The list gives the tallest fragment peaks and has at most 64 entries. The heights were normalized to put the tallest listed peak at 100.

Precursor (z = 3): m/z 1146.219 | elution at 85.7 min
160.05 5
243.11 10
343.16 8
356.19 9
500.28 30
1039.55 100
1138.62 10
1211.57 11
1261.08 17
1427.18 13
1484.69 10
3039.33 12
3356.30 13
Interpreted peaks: 500.28 -> y4; 1039.55 -> y9; 1138.62 -> y10 +V; 1427.18 -> y24++; 1484.69 -> y25++ +D; 356.19 -> b5; 243.11 -> internal-GAGG; 343.16 -> internal-GGID
Rank 1: IGAGGIDGYLVEYC[+57.0215]LEGSEEWVPANKEPVER [0.60]
Neutral mass: 3435.635 Da

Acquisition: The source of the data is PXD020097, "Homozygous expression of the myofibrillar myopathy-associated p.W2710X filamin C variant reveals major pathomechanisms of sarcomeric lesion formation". Species of origin: Mus musculus. The digestion used trypsin. The data come from Q Exactive.